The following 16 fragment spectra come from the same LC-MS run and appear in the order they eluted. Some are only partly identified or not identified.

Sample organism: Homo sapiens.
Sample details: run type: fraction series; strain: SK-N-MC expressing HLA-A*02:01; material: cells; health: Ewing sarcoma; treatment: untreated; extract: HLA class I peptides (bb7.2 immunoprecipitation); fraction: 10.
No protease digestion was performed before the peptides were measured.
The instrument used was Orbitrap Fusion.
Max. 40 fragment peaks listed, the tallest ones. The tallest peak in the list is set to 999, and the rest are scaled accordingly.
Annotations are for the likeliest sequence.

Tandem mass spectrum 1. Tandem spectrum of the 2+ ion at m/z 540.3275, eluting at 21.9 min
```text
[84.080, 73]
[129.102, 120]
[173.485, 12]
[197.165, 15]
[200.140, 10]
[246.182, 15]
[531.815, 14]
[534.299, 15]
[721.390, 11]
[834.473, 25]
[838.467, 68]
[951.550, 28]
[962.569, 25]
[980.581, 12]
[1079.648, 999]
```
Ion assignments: 246.182 y2 +KV; 838.467 y7; 951.550 y8 +I; 834.473 b7; 962.569 b8 +K; 531.815 p-NH3²⁺; 1079.648 p; 84.080 immonium K-NH3
Putative IDs:
* KIYTEAKKV (confidence 90%)
Mods: none | Cleavages seen: 4 of 8

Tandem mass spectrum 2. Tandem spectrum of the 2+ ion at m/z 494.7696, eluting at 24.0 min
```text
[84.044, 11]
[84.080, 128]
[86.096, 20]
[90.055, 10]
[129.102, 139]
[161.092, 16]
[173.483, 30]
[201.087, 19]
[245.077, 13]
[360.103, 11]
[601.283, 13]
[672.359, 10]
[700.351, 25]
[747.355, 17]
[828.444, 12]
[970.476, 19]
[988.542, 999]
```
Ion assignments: 90.055 y1 +A; 161.092 y2 +A; 747.355 y7; 700.351 b6; 828.444 b7 +K; 601.283 y6-NH3; 672.359 a6; 84.044 immonium E-H2O; 84.080 immonium K-NH3; 86.096 immonium L/I
Putative IDs:
* KLEEAEKAA (confidence 85%)
* none of these (confidence 15%)
Mods: none | Cleavages seen: 4 of 8

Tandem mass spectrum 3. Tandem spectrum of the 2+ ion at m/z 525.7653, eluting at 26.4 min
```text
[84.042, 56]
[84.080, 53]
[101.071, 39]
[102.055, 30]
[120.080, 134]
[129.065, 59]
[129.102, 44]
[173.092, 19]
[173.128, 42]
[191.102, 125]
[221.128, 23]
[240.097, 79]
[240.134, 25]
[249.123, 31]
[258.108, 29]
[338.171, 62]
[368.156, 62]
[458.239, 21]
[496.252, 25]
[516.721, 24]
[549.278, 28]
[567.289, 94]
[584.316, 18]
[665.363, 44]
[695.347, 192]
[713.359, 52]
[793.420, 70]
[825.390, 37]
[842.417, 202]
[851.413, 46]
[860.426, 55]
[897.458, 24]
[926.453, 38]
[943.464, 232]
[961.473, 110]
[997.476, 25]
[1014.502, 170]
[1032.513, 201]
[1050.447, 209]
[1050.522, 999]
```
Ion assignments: 191.102 y2 +TA; 338.171 y3 +F; 665.363 y6 +KAQ; 793.420 y7 +Q; 258.108 b2 +EQ; 713.359 b6; 860.426 b7 +F; 961.473 b8 +T; 173.092 y2-H2O; 240.097 b2-H2O; 368.156 b3-H2O; 496.252 b4-H2O; 249.123 b4-NH3²⁺; 567.289 b5-H2O; 695.347 b6-H2O; 842.417 b7-H2O; 943.464 b8-H2O; 102.055 a1; 1050.522 p; 84.080 immonium K-NH3; 101.071 immonium Q; 120.080 immonium F
Putative IDs:
* EQQKAQFTA (confidence 99%)
Mods: none | Cleavages seen: 5 of 8

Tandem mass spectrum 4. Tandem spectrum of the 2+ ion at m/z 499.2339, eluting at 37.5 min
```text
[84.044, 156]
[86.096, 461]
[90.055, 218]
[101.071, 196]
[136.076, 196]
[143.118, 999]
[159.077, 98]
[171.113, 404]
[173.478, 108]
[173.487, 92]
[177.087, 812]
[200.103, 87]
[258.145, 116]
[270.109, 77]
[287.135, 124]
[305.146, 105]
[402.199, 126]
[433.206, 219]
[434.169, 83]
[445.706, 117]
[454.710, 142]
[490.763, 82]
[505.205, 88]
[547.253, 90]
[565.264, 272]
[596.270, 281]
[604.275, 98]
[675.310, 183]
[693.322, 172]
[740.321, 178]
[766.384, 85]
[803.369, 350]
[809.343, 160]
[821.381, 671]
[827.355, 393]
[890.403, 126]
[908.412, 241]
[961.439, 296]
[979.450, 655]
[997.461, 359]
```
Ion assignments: 90.055 y1 +A; 177.087 y2 +S; 305.146 y3 +Q; 433.206 y5 +GA; 596.270 y6 +Y; 740.321 y8 +GS; 827.355 y9 +S; 171.113 b2 +GL; 258.145 b3 +S; 402.199 b5 +GS; 565.264 b6 +Y; 693.322 b8 +GA; 821.381 b9 +Q; 908.412 b10 +S; 159.077 y2-H2O; 287.135 y3-H2O; 809.343 y9-H2O; 547.253 b6-H2O; 604.275 b7-H2O; 675.310 b8-H2O; 803.369 b9-H2O; 890.403 b10-H2O; 143.118 a2; 997.461 p; 200.103 int AQ; 84.044 immonium Q-NH3; 86.096 immonium L/I; 101.071 immonium Q; 136.076 immonium Y
Putative IDs:
* GLSGSYGAQSA (confidence 99%)
Mods: none | Cleavages seen: 7 of 10

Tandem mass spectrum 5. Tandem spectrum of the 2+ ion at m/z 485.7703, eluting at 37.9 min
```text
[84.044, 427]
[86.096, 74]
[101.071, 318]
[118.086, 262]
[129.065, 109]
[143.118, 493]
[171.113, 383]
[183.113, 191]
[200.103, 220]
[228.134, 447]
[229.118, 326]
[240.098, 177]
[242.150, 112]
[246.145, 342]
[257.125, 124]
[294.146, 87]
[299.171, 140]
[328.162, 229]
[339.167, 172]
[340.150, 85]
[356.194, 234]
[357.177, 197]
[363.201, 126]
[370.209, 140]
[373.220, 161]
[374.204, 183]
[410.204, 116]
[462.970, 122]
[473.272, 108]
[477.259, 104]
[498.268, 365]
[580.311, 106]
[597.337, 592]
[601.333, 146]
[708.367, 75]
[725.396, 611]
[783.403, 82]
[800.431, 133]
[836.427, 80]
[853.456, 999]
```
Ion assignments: 118.086 y1 +V; 246.145 y2 +Q; 374.204 y3 +Q; 473.272 y4 +V; 601.333 y5 +Q; 800.431 y7 +AQ; 171.113 b2 +AV; 242.150 b3 +A; 370.209 b4 +Q; 498.268 b5 +Q; 597.337 b6 +V; 725.396 b7 +Q; 853.456 b8 +Q; 228.134 y2-H2O; 229.118 y2-NH3; 356.194 y3-H2O; 357.177 y3-NH3; 783.403 y7-NH3; 580.311 b6-NH3; 708.367 b7-NH3; 836.427 b8-NH3; 143.118 a2; 477.259 p-NH3²⁺; 200.103 int AQ; 257.125 int QQ; 299.171 int VAQ; 328.162 int AQQ; 84.044 immonium Q-NH3; 101.071 immonium Q
Putative IDs:
* AVAQQVQQV (confidence 99%)
Mods: none | Cleavages seen: 7 of 8

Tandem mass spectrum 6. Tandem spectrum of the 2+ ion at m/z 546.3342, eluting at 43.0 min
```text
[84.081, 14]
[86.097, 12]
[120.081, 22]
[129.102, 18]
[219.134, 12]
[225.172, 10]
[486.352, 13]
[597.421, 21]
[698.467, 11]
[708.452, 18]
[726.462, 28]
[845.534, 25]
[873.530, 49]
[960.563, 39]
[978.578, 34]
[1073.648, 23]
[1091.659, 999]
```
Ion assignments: 219.134 y2 +SL; 597.421 b5; 726.462 b6 +E; 873.530 b7 +F; 960.563 b8 +S; 708.452 b6-H2O; 698.467 a6; 845.534 a7; 1091.659 p; 84.081 immonium K-NH3; 86.097 immonium L/I; 120.081 immonium F
Putative IDs:
* RLKAKEFSL (confidence 90%)
Mods: none | Cleavages seen: 4 of 8

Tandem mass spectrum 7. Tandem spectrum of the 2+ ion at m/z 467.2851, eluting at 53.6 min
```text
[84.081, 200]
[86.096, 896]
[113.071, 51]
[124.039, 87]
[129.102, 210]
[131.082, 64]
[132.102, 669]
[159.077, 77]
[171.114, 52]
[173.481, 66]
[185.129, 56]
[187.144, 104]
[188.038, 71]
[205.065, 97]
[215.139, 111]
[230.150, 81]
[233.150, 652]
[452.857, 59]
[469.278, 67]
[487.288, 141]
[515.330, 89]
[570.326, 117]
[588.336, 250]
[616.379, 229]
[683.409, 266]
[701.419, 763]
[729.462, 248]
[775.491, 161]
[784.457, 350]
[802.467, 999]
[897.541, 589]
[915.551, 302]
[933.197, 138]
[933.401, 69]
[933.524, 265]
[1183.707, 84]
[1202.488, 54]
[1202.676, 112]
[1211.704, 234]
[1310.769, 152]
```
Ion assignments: 132.102 y1 +L; 233.150 y2 +T; 775.491 y7; 159.077 b2 +GT; 487.288 b5 +TKV; 588.336 b6 +T; 701.419 b7 +I; 802.467 b8 +T; 215.139 y2-H2O; 469.278 b5-H2O; 570.326 b6-H2O; 683.409 b7-H2O; 784.457 b8-H2O; 131.082 a2; 230.150 int TK; 84.081 immonium K-NH3; 86.096 immonium L/I
Putative IDs:
* GTTKVTITL (confidence 99%)
Mods: none | Cleavages seen: 5 of 8

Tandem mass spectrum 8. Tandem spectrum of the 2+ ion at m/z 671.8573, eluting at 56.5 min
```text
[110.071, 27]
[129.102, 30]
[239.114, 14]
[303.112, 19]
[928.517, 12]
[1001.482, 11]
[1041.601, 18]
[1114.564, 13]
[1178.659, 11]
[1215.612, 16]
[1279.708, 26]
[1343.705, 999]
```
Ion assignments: 303.112 y2 +HM(ox); 239.114 y2-CH4SO; 110.071 immonium H
Putative IDs:
* KTIEAAEALLHM(ox) (confidence 60%)
* none of these (confidence 40%)

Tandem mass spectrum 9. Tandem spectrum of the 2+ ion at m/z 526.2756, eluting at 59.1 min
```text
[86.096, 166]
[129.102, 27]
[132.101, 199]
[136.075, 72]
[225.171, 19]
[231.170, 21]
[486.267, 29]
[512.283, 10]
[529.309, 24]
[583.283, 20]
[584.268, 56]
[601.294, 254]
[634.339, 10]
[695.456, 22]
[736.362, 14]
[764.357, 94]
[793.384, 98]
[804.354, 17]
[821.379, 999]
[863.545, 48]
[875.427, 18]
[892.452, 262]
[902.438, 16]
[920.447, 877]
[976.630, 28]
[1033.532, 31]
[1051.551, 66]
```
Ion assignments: 132.101 y1 +L; 231.170 y2 +V; 486.267 b4; 601.294 b5 +D; 764.357 b6 +Y; 821.379 b7 +G; 920.447 b8 +V; 583.283 b5-H2O; 584.268 b5-NH3; 804.354 b7-NH3; 902.438 b8-H2O; 736.362 a6; 793.384 a7; 892.452 a8; 86.096 immonium L/I; 136.075 immonium Y
Putative IDs:
* RLSEDYGVL (confidence 99%)
Mods: none | Cleavages seen: 5 of 8

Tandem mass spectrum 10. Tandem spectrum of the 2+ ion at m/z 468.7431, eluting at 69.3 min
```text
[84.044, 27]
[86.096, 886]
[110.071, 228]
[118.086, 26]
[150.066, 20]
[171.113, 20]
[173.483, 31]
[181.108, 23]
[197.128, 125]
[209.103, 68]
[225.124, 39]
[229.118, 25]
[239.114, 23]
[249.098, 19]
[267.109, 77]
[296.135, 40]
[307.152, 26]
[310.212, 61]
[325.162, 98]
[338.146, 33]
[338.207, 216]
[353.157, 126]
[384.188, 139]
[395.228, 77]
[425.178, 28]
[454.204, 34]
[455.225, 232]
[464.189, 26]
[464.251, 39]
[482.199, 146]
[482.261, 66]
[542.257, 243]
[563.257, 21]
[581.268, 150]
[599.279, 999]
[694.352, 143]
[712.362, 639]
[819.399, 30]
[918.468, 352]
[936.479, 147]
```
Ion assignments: 118.086 y1 +V; 384.188 y3 +HE; 455.225 y4 +A; 542.257 y5 +S; 599.279 y6 +G; 712.362 y7 +L; 225.124 b2 +(pyro)-QL; 338.207 b3 +L; 395.228 b4 +G; 482.261 b5 +S; 819.399 b8 +AHE; 229.118 y2-H2O; 581.268 y6-H2O; 694.352 y7-H2O; 464.251 b5-H2O; 84.044 a1; 197.128 a2; 310.212 a3; 936.479 p; 171.113 int LG; 181.108 int AH-CO; 209.103 int AH; 239.114 int HE-CO; 249.098 int HE-H2O; 267.109 int HE; 296.135 int SAH; 338.146 int AHE; 353.157 int GSAH; 425.178 int SAHE; 86.096 immonium L/I; 110.071 immonium H
Putative IDs:
* (pyro)-QLLGSAHEV (confidence 99%)
Mods: cyclisation to pyroglutamate on the N-terminus | Cleavages seen: 6 of 8

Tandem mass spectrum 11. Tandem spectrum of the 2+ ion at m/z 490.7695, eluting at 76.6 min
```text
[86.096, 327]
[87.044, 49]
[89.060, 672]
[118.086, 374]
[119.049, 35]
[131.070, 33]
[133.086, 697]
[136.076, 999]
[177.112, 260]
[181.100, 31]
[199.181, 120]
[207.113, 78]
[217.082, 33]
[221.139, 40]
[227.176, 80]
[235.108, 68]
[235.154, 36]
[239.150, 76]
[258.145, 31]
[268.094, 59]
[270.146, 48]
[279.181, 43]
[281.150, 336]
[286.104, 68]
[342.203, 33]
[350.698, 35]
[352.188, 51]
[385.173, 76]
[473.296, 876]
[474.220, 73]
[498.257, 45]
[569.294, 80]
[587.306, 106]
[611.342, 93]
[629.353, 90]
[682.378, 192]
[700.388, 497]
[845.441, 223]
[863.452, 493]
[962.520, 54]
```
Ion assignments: 118.086 y1 +V; 281.150 y2 +Y; 352.188 y3 +A; 227.176 b2 +IL; 342.203 b3 +D; 629.353 b6 +TSV; 700.388 b7 +A; 863.452 b8 +Y; 611.342 b6-H2O; 682.378 b7-H2O; 845.441 b8-H2O; 199.181 a2; 207.113 int AY-CO; 217.082 int DT; 235.108 int AY; 258.145 int SVA; 86.096 immonium L/I; 136.076 immonium Y
Putative IDs:
* ILDTSVAYV (confidence 99%)
Mods: none | Cleavages seen: 5 of 8

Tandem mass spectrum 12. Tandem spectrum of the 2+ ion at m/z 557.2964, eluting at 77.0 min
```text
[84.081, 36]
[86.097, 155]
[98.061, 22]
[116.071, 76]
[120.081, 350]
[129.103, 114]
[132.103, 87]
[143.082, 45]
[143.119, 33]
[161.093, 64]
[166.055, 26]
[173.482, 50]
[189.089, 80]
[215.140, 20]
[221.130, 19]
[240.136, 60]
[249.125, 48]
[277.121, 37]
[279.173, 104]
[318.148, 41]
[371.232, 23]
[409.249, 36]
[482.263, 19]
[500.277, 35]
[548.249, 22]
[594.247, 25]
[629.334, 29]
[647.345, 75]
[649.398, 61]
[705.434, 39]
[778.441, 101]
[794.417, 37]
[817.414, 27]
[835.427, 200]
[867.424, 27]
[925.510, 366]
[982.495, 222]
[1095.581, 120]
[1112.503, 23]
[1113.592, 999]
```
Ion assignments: 132.103 y1 +L; 279.173 y2 +F; 649.398 y5 +EKI; 778.441 y6 +E; 925.510 y7 +F; 189.089 b2 +ST; 594.247 b5 +FEE; 835.427 b7 +KI; 982.495 b8 +F; 318.148 b3-H2O; 817.414 b7-H2O; 161.093 a2; 1113.592 p; 221.130 int TF-CO; 249.125 int TF; 277.121 int FE; 371.232 int EKI; 500.277 int EEKI; 84.081 immonium K-NH3; 86.097 immonium L/I; 120.081 immonium F
Putative IDs:
* STFEEKIFL (confidence 99%)
Mods: none | Cleavages seen: 6 of 8

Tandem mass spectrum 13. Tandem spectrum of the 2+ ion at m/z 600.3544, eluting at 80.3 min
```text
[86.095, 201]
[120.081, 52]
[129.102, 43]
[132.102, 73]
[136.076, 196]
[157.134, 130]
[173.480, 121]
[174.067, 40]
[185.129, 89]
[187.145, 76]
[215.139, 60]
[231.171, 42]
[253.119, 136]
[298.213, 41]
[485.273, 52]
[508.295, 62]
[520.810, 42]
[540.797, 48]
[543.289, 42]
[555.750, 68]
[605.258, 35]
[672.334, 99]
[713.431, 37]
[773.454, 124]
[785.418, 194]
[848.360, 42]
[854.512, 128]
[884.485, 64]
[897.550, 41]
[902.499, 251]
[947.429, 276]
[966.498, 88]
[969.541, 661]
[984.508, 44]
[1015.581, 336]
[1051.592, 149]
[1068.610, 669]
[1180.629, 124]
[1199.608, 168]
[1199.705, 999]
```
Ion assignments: 132.102 y1 +L; 231.171 y2 +V; 773.454 y7; 902.499 y8 +E; 1015.581 y9 +L; 508.295 y9²⁺; 185.129 b2 +AL; 298.213 b3 +L; 854.512 b8; 969.541 b9 +D; 485.273 b9²⁺; 1068.610 b10 +V; 884.485 y8-H2O; 157.134 a2; 1199.705 p; 86.095 immonium L/I
Putative IDs:
* ALLEARSLDVL (confidence 99%)
Mods: none | Cleavages seen: 6 of 10

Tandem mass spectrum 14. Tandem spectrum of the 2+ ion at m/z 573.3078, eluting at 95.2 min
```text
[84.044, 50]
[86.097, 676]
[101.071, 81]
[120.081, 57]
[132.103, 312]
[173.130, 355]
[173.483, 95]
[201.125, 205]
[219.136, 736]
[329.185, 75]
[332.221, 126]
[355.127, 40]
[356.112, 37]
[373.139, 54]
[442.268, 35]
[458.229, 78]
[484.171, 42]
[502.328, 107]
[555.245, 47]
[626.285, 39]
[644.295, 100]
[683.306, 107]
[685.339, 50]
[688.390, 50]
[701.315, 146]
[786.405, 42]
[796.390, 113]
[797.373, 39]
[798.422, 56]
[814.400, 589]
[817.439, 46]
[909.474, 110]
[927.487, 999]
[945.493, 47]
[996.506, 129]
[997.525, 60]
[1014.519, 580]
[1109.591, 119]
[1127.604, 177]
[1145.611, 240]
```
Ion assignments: 132.103 y1 +L; 219.136 y2 +S; 332.221 y3 +L; 502.328 y5 +GL; 688.390 y7 +DA; 817.439 y8 +E; 945.493 y9 +Q; 201.125 b2 +SL; 329.185 b3 +Q; 458.229 b4 +E; 644.295 b6 +DA; 701.315 b7 +G; 814.400 b8 +L; 927.487 b9 +L; 1014.519 b10 +S; 555.245 b5-H2O; 626.285 b6-H2O; 683.306 b7-H2O; 796.390 b8-H2O; 797.373 b8-NH3; 909.474 b9-H2O; 996.506 b10-H2O; 173.130 a2; 786.405 a8; 1145.611 p; 355.127 int QED-H2O; 373.139 int QED; 84.044 immonium E-H2O; 86.097 immonium L/I; 101.071 immonium Q
Putative IDs:
* SLQEDAGLLSL (confidence 99%)
Mods: none | Cleavages seen: 8 of 10

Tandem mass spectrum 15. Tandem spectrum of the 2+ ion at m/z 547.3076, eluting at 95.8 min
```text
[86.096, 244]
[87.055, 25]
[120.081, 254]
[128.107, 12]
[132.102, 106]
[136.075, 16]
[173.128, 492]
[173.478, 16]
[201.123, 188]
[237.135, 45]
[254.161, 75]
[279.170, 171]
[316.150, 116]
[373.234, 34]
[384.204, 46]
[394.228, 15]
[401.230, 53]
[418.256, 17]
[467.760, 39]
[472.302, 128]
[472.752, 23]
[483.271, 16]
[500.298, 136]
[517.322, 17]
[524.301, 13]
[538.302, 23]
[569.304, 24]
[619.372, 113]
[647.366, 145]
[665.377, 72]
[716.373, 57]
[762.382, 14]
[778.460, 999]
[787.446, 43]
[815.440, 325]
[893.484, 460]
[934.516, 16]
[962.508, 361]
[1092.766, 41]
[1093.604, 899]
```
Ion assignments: 132.102 y1 +L; 279.170 y2 +F; 778.460 y6; 893.484 y7 +D; 201.123 b2 +SL; 316.150 b3 +D; 569.304 b5 +PR; 716.373 b6 +F; 815.440 b7 +V; 962.508 b8 +F; 472.752 b8-H2O²⁺; 173.128 a2; 787.446 a7; 934.516 a8; 538.302 p-H2O²⁺; 1093.604 p; 254.161 int PR; 401.230 int PRF; 500.298 int PRFV; 647.366 int PRFVF; 86.096 immonium L/I; 120.081 immonium F
Putative IDs:
* SLDPRFVFL (confidence 99%)
Mods: none | Cleavages seen: 6 of 8

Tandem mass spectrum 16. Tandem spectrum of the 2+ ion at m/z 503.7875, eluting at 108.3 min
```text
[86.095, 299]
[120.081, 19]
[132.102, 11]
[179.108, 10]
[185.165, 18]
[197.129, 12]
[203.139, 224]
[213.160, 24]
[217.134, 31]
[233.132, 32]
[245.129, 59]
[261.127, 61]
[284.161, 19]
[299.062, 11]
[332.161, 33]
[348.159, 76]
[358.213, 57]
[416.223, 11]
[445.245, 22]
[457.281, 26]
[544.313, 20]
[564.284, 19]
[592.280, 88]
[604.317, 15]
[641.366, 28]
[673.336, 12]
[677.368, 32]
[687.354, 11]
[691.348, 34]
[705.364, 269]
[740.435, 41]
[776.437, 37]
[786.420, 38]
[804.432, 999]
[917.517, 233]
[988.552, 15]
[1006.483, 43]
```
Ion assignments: 203.139 y2 +LA; 261.127 b2 +M(ox)I; 348.159 b3 +S; 592.280 b5 +PF; 705.364 b6 +L; 804.432 b7 +V; 917.517 b8 +L; 197.129 b2-CH4SO; 284.161 b3-CH4SO; 641.366 b6-CH4SO; 687.354 b6-H2O; 740.435 b7-CH4SO; 786.420 b7-H2O; 233.132 a2; 564.284 a5; 677.368 a6; 776.437 a7; 185.165 int LV-CO; 213.160 int LV; 217.134 int PF-CO; 245.129 int PF; 332.161 int SPF; 358.213 int PFL; 445.245 int ISPF; 457.281 int PFLV; 86.095 immonium L/I; 120.081 immonium F
Putative IDs:
* M(ox)ISPFLVLA (confidence 99%)
Mods: oxidation on M1 | Cleavages seen: 6 of 8